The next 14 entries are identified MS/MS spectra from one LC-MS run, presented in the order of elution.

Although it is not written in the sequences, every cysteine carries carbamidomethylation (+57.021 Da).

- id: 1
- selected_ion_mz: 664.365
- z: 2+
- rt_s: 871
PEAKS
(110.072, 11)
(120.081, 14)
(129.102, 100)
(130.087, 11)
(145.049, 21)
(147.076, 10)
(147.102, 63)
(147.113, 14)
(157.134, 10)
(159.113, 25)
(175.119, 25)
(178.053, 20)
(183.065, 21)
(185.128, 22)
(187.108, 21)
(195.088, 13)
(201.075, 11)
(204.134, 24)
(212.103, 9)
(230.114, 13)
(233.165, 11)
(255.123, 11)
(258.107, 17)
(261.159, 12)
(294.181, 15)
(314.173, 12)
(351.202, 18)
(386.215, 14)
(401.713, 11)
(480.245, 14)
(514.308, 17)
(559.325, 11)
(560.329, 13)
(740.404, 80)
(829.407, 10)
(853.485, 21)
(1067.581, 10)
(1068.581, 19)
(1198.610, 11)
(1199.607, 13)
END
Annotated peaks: 175.12 y1, 386.22 y3, 514.31 y4, 740.40 y6, 853.49 y7, 1067.58 y9, 1068.58 y9 isotope, 1198.61 y10, 1199.61 y10 isotope
Match: KMDVLPEKPNR at M+1
ID confidence: 99%
Calculated monoisotopic mass: 1325.7126 Da | Cleavages seen: 7 of 10 | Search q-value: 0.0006 | Protein's organism: Chlamydomonas reinhardtii | Neutral mass: 1326.715 Da (M+1 peak)

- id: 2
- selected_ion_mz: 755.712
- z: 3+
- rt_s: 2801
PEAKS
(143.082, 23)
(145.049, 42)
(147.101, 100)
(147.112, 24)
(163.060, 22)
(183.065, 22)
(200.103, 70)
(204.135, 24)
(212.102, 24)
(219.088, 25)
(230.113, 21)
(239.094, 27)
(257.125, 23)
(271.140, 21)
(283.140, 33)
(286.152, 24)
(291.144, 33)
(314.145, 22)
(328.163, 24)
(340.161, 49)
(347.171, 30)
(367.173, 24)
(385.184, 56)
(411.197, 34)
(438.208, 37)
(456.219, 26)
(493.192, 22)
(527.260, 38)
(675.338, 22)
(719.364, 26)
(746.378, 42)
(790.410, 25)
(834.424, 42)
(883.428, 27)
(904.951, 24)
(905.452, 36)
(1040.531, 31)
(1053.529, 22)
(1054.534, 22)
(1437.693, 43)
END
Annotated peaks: 143.08 b2, 147.11 y1, 200.10 b3, 204.14 y2, 230.11 y6-NH3 2+, 257.13 AGAG internal, 271.14 b4, 328.16 b5, 367.17 b6-H2O, 385.18 b6, 438.21 b7-H2O, 456.22 b7, 527.26 b8, 675.34 y9, 719.36 y19 2+, 746.38 y10, 790.41 y21 2+, 883.43 y11, 904.95 y24 2+, 905.45 y24 2+ isotope, 1053.53 y13, 1054.53 y13 isotope, 1437.69 y19
Match: AAGAGGAAASAAGGGAAAGLHAAGAGAGSGK at M+1
ID confidence: 99%
Calculated monoisotopic mass: 2263.1054 Da | Cleavages seen: 15 of 30 | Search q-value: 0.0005 | Protein's organism: Chlamydomonas reinhardtii | Neutral mass: 2264.114 Da (M+1 peak)

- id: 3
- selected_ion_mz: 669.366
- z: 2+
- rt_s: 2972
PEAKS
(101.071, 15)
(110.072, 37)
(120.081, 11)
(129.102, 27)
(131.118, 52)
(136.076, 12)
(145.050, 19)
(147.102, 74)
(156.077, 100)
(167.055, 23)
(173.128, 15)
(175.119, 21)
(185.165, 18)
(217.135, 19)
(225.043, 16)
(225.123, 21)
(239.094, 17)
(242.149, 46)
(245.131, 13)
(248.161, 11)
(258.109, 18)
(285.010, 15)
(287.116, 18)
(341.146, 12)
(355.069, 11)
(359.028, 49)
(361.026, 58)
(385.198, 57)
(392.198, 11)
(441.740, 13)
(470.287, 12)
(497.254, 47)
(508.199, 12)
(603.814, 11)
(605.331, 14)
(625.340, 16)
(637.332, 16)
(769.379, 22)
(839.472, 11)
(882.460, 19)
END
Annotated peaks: 101.07 imm. Q, 110.07 imm. H, 156.08 y1, 225.12 b2-NH3, 242.15 b2, 287.12 y2, 497.25 y4, 603.81 y10-H2O 2+, 625.34 y5, 839.47 y7
Match: LQQETLKPLMH
ID confidence: 99%
Calculated monoisotopic mass: 1336.7173 Da | Cleavages seen: 6 of 10 | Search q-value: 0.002 | Protein's organism: Chlamydomonas reinhardtii | Neutral mass: 1336.717 Da

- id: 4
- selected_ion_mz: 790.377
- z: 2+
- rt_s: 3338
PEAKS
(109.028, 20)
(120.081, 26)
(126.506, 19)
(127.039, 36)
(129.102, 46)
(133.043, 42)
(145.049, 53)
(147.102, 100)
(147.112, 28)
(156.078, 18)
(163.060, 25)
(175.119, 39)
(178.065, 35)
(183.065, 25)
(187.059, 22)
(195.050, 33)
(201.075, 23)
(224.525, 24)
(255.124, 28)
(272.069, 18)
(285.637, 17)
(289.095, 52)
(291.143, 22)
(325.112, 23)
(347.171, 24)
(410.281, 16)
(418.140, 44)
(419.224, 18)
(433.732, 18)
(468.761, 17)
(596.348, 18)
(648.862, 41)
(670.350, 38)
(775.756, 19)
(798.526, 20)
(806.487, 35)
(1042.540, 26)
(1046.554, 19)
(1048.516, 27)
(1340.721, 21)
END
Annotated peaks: 129.10 y1-H2O, 133.04 a1, 147.11 y1, 272.07 b2-NH3, 289.10 b2, 418.14 b3, 419.22 y4, 1048.52 y10
Match: CQELNSDISLNASK at M+1
ID confidence: 85%
Calculated monoisotopic mass: 1577.7355 Da | Cleavages seen: 5 of 13 | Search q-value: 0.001 | Protein's organism: Chlamydomonas reinhardtii | Neutral mass: 1578.739 Da (M+1 peak)

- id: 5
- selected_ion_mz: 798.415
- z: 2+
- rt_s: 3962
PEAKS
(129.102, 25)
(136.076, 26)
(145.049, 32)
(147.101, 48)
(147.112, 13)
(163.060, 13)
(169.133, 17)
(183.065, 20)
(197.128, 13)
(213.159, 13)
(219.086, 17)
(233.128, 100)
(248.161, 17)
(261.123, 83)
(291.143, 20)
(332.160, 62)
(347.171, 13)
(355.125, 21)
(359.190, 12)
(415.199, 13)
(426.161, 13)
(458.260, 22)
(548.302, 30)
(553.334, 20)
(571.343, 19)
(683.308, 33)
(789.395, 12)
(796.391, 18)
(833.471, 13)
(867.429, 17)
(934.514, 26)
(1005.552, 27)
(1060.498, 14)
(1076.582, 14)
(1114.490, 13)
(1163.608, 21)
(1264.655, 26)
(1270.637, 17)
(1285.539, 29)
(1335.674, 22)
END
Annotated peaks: 129.10 y1-H2O, 136.08 imm. Y, 147.11 y1, 233.13 a2, 248.16 y2, 261.12 b2, 332.16 b3, 415.20 b4-H2O, 548.30 y6, 833.47 y9, 934.51 y10, 1005.55 y11, 1076.58 y12, 1163.61 y13, 1264.66 y14
Match: PYATSAATATLGGVSTK
ID confidence: 90%
Calculated monoisotopic mass: 1594.8203 Da | Cleavages seen: 10 of 16 | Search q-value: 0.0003 | Protein's organism: Chlamydomonas reinhardtii | Neutral mass: 1594.815 Da

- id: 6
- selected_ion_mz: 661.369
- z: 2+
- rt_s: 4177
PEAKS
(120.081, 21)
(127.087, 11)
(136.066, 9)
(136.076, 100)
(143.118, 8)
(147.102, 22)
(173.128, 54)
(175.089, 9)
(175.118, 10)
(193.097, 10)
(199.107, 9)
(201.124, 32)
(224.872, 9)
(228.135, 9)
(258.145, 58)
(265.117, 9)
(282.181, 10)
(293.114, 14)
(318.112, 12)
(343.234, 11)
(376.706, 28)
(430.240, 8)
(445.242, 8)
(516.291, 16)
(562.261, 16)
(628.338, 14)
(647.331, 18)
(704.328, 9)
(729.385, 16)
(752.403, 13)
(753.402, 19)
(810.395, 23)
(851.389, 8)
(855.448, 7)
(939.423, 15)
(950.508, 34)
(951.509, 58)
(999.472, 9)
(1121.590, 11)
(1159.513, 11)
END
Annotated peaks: 173.13 a2, 175.12 y1, 201.12 b2, 258.15 b3, 376.71 y7 2+, 430.24 y4, 752.40 y7, 753.40 y7 isotope, 950.51 y9, 951.51 y9 isotope
Match: TVGLPTPPQPGTR at M+1
ID confidence: 99%
Calculated monoisotopic mass: 1319.7197 Da | Cleavages seen: 6 of 12 | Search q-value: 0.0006 | Protein's organism: Chlamydomonas reinhardtii | Neutral mass: 1320.723 Da (M+1 peak)

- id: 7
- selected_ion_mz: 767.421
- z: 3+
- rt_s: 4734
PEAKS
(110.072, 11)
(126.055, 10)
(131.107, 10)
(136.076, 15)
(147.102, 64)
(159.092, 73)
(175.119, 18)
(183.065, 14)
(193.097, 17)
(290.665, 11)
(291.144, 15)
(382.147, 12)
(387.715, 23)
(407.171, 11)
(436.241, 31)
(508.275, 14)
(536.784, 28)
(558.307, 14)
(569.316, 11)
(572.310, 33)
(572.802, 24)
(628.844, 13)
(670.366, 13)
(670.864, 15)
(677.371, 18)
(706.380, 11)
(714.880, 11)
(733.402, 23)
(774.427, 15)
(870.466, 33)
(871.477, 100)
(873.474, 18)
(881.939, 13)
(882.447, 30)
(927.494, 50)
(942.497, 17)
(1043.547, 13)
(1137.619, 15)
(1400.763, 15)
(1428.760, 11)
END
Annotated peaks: 110.07 imm. H, 175.12 y1, 290.67 y6 2+, 387.72 y8 2+, 436.24 y9 2+, 508.28 b11 2+, 536.78 b12 2+, 572.31 b13 2+, 628.84 b14 2+, 670.37 b15-H2O 2+, 670.86 b15-NH3 2+, 677.37 y7, 706.38 b16-NH3 2+, 714.88 b16 2+, 733.40 b7, 774.43 y8, 870.47 b9-NH3, 871.48 y9, 1043.55 y11, 1400.76 a16, 1428.76 b16
Match: HRPASALPGGAGALTAPPPPPGGPR at M+1
ID confidence: 90%
Calculated monoisotopic mass: 2298.2345 Da | Cleavages seen: 10 of 24 | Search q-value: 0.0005 | Protein's organism: Chlamydomonas reinhardtii | Neutral mass: 2299.241 Da (M+1 peak)

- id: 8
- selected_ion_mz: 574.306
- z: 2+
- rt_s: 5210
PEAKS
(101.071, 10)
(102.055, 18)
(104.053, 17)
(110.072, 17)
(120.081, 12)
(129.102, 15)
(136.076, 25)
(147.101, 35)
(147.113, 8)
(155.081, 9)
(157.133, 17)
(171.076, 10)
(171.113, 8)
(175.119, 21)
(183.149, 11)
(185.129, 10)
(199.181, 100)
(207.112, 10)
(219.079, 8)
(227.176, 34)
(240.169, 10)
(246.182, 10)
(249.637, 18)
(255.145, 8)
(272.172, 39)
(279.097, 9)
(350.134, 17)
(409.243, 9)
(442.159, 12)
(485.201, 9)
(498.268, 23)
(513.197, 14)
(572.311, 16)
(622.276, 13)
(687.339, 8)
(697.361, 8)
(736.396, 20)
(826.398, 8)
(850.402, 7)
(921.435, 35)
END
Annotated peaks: 129.10 y1-H2O, 136.08 imm. Y, 147.11 y1, 199.18 a2, 227.18 b2, 246.18 y2, 350.13 AYD internal, 409.24 y3, 442.16 YDY internal, 513.20 AYDY internal, 572.31 y4, 687.34 y5, 850.40 y6, 921.44 y7
Match: LLAYDYYVK
ID confidence: 99%
Calculated monoisotopic mass: 1146.5961 Da | Cleavages seen: 7 of 8 | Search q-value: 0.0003 | Neutral mass: 1146.597 Da

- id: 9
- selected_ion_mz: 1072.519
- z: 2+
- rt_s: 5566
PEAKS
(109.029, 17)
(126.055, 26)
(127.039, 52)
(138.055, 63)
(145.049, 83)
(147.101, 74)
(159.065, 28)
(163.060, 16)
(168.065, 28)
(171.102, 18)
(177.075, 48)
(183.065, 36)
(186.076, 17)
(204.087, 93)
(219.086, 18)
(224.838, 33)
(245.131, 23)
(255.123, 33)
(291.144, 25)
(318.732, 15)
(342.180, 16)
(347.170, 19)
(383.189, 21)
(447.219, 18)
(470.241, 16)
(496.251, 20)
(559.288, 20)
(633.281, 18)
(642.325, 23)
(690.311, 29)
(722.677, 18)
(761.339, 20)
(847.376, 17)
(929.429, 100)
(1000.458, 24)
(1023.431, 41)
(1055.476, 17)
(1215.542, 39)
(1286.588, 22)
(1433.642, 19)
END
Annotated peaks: 245.13 b2, 447.22 y5, 470.24 b5-H2O, 559.29 b6, 633.28 y7, 690.31 y8, 761.34 y9, 929.43 y11, 1000.46 y12, 1215.54 y15, 1286.59 y16
Match: LMAATALDAAGSAAPAAGGEGGEGK
ID confidence: 90%
Calculated monoisotopic mass: 2143.0215 Da | Cleavages seen: 10 of 24 | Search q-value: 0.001 | Protein's organism: Chlamydomonas reinhardtii | Neutral mass: 2143.023 Da

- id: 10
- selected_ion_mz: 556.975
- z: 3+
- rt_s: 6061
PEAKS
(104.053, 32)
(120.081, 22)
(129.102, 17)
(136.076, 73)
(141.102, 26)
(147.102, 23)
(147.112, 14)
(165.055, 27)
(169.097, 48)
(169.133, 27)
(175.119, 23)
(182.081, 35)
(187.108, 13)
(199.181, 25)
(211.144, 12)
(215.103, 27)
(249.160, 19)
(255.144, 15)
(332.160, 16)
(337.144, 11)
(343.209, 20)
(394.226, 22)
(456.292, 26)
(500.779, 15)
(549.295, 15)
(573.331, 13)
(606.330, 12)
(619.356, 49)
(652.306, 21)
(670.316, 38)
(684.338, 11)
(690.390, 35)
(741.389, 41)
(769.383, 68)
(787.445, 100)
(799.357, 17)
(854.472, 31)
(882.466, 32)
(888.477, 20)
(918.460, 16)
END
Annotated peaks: 136.08 imm. Y, 141.10 PA-CO internal, 169.10 PA internal, 175.12 y1, 187.11 SV internal, 211.14 LP internal, 255.14 y2-NH3, 332.16 PAY internal, 343.21 y3, 394.23 y7 2+, 456.29 y4, 619.36 y5, 652.31 b6-H2O, 670.32 b6, 690.39 y6, 741.39 a7, 769.38 b7, 787.45 y7, 854.47 a8, 882.47 b8
Match: RPEAESVLPAYLAPR
ID confidence: 99%
Calculated monoisotopic mass: 1667.8995 Da | Cleavages seen: 8 of 14 | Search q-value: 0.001 | Protein's organism: Chlamydomonas reinhardtii | Neutral mass: 1667.903 Da

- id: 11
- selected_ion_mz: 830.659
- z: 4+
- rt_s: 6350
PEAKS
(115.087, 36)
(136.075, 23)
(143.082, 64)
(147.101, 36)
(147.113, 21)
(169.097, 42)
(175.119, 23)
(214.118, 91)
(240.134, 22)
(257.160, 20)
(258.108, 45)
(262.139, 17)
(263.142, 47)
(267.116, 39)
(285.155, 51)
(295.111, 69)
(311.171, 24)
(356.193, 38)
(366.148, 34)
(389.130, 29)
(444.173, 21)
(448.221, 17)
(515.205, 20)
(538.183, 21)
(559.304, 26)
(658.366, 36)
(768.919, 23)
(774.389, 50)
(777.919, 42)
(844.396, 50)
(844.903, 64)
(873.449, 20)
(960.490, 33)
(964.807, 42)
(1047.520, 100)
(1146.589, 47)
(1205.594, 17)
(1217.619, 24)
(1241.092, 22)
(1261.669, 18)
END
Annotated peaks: 115.09 a2, 143.08 b2, 175.12 y1, 214.12 b3, 240.13 AAP internal, 257.16 a4, 285.16 b4, 311.17 AAAP internal, 356.19 b5, 559.30 y5, 658.37 y6, 844.40 y16 2+, 844.90 y16 2+ isotope, 1205.59 y11
Match: AAAAAAPTAAAHGAGHPVHPPGACADVFDVPVGMR at M+2
ID confidence: 90%
Calculated monoisotopic mass: 3316.5982 Da | Cleavages seen: 9 of 34 | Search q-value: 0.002 | Protein's organism: Chlamydomonas reinhardtii | Neutral mass: 3318.607 Da (M+2 peak)

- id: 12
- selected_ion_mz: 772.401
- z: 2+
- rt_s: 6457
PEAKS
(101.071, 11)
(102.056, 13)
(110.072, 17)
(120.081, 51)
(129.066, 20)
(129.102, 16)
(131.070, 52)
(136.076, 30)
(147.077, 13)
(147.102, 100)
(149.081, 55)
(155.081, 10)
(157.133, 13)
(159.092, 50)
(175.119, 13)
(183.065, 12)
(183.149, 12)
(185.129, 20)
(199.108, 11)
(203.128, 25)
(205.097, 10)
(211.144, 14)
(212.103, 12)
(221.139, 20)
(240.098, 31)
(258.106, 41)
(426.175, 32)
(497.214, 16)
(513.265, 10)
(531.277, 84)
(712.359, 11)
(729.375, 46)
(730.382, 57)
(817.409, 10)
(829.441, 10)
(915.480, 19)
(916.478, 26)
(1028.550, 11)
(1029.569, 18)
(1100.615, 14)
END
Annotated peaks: 101.07 imm. Q, 102.06 a1, 129.10 y1-H2O, 159.09 imm. W, 240.10 b2-H2O, 258.11 b2, 426.18 b3-H2O, 497.21 b4-H2O, 513.27 y5-H2O, 531.28 y5, 712.36 y7-NH3, 729.38 y7, 730.38 y7 isotope, 915.48 y9, 916.48 y9 isotope, 1028.55 y10
Match: EQWALSVPTPGTEK at M+1
ID confidence: 85%
Calculated monoisotopic mass: 1541.7726 Da | Cleavages seen: 5 of 13 | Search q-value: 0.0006 | Protein's organism: Chlamydomonas reinhardtii | Neutral mass: 1542.787 Da (M+1 peak)

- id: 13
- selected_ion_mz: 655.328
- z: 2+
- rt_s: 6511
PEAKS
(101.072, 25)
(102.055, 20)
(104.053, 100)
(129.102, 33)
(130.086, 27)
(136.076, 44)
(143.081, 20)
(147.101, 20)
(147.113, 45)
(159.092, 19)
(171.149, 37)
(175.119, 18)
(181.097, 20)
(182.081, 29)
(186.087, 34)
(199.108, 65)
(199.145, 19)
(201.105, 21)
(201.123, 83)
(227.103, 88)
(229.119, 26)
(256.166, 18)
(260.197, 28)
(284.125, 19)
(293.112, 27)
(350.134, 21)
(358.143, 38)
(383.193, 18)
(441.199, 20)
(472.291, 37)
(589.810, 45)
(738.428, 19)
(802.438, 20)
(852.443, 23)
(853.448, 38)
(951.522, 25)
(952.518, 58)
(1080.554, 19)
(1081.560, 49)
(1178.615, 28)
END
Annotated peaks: 102.06 imm. E, 104.05 imm. M, 129.10 y1-H2O, 130.09 y1-NH3, 136.08 imm. Y, 147.11 y1, 201.11 a2, 260.20 y2, 358.14 b3, 441.20 PEVD internal, 852.44 y7, 853.45 y7 isotope, 951.52 y8, 952.52 y8 isotope, 1080.55 y9, 1081.56 y9 isotope
Match: MPEVDYNSLLK at M+1
ID confidence: 90%
Calculated monoisotopic mass: 1307.6431 Da | Cleavages seen: 5 of 10 | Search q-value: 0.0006 | Protein's organism: Chlamydomonas reinhardtii | Neutral mass: 1308.641 Da (M+1 peak)

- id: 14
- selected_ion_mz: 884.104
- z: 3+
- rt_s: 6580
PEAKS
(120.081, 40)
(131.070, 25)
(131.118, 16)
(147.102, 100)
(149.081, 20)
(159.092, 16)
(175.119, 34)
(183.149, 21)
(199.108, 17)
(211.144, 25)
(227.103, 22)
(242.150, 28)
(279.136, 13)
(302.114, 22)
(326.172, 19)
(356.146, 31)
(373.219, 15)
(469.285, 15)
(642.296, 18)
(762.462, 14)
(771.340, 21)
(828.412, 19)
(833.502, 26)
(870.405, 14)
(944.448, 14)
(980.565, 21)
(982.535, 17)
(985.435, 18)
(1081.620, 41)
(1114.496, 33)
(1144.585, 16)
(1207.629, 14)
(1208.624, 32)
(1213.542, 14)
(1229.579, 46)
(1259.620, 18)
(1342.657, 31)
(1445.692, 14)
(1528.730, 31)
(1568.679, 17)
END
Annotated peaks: 120.08 imm. F, 175.12 y1, 242.15 AGL internal, 356.15 PEE internal, 373.22 b8-NH3 2+, 469.29 b5, 642.30 y6, 762.46 b8, 771.34 y7, 833.50 b9, 870.41 y8, 980.57 b10, 985.44 y9, 1081.62 b11, 1114.50 y10, 1213.54 y11, 1229.58 b24-NH3 2+, 1568.68 y14
Match: AAGLRPPVAFTPEEVEDVEAGHSDR at M+1
ID confidence: 99%
Calculated monoisotopic mass: 2648.2831 Da | Cleavages seen: 12 of 24 | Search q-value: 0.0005 | Protein's organism: Chlamydomonas reinhardtii | Neutral mass: 2649.290 Da (M+1 peak)

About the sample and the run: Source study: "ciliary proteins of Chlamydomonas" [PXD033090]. Origin (species): Chlamydomonas reinhardtii. Experimental condition: strain: 21gr (CC-1690, mt+); genotype: wild type; material: cilia. Enzyme used for proteolysis: trypsin. Fragment spectra were generated by HCD and measured on Q Exactive HF.